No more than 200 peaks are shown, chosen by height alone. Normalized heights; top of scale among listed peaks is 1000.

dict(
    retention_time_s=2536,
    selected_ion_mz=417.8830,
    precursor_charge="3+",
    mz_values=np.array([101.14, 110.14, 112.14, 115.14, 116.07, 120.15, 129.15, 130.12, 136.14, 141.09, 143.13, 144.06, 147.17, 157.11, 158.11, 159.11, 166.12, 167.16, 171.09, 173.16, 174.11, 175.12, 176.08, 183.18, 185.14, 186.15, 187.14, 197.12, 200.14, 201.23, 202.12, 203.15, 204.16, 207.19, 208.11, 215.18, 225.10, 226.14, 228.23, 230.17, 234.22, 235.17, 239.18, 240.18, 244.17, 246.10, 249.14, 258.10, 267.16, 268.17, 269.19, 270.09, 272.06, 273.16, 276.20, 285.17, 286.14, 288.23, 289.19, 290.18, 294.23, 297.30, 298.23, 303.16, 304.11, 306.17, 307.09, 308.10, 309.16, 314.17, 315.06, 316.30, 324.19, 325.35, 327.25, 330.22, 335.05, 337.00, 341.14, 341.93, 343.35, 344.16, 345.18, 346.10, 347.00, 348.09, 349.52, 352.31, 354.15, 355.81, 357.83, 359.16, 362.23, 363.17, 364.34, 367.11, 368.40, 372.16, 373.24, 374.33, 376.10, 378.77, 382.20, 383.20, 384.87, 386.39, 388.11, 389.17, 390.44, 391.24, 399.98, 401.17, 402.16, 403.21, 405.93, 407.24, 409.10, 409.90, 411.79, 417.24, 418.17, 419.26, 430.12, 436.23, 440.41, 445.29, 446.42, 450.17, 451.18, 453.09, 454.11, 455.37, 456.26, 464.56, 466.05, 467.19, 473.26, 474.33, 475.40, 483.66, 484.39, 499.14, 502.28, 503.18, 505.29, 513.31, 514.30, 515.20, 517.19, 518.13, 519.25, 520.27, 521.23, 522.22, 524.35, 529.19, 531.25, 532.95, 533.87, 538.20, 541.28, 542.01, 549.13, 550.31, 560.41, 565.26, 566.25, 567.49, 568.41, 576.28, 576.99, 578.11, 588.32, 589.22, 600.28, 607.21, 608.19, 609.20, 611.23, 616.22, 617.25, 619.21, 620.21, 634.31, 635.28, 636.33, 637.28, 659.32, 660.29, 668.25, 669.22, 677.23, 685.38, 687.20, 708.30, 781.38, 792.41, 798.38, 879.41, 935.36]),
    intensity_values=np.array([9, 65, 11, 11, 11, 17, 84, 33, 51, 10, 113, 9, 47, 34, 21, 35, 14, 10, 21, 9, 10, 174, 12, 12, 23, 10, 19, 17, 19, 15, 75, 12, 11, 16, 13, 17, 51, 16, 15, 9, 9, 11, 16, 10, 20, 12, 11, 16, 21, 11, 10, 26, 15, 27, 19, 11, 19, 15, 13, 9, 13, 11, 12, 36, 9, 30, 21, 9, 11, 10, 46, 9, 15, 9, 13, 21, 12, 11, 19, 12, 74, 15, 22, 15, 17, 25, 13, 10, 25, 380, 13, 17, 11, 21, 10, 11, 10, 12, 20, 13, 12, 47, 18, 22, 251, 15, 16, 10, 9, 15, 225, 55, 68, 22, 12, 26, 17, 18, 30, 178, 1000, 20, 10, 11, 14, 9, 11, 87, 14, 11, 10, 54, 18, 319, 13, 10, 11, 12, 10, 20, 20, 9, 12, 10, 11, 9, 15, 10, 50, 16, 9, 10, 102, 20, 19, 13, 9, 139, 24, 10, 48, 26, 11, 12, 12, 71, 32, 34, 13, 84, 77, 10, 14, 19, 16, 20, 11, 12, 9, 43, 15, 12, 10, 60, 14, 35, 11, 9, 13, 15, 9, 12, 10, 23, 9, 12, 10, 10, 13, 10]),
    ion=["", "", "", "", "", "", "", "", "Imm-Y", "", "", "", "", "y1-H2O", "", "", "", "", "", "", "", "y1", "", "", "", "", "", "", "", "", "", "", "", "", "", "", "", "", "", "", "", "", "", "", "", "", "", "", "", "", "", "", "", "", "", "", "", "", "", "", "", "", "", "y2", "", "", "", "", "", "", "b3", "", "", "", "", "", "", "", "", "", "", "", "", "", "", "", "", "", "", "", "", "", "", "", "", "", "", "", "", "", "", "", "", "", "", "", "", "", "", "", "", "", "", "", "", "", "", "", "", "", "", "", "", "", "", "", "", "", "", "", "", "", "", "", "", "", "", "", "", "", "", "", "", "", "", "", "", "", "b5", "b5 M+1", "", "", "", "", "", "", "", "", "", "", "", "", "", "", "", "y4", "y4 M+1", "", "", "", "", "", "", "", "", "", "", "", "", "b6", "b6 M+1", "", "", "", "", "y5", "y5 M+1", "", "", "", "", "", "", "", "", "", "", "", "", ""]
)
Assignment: KGESDVAYVQR
Certainty: 98%
Modified residues: none; Monoisotopic mass: 1250.6255 Da; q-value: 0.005; Source protein: Coiled-coil domain-containing protein 137 (Ccdc137, Q8R0K4); Position in protein: 118-128; Protein's organism: Mus musculus; Residues whose order the peaks leave open: K1-E3, S4-D5, Y8-V9

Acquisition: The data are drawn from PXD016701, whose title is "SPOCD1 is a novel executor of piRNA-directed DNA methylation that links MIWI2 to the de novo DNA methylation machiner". Sample source (organism): Mus musculus. Conditions of this sample: material: foetal testis; time: embryonic day 16.5; genotype: Spocd1 HA-tagged (Spocd1HA/+); treatment: benzonase; extract: anti-HA immunoprecipitation. Peptides were generated by digestion with trypsin. Precursors were fragmented using HCD; instrument: Orbitrap Fusion Lumos. Low-resolution MS/MS; allow 0.5 m/z on fragment masses.